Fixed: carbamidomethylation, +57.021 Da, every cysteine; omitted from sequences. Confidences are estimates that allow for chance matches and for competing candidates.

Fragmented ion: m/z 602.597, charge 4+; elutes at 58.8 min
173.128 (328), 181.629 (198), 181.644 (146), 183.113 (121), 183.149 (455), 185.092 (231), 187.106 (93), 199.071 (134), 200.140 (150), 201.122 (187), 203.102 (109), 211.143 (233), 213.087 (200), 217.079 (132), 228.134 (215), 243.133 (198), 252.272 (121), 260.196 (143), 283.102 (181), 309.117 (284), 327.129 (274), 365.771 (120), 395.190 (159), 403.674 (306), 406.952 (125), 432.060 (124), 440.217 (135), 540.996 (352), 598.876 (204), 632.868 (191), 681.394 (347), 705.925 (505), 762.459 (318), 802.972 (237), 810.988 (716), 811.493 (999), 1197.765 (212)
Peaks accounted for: y2 +IK (260.196); y10^2 (598.876); y12^2 +VD (705.925); y13^2 +L (762.459); y14^2 +P (810.988); y14^3 (540.996); b2-H2O (213.087); b3-H2O (327.129); b4-H2O (440.217); a2 (203.102); y14^2 M+1 (811.493)
Best match: ETNLESLPLVDTHSKRTLLIK
Confidence: good, 90%
Close rivals: none close
Mods: none; Molecular formula: C106H183N29O34; Intensity explained: 43%; Cleavages seen: 5 of 20; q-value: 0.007; Protein match: Vimentin (Vim, P20152); Order not shown by the fragments: E1-L7, V10-D11, T12-L19, I20-K21

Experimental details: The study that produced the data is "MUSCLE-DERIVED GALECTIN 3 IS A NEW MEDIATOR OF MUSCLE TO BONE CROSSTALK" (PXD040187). The specimen is from Mus musculus. Digestion: trypsin. Instrument used: Q Exactive.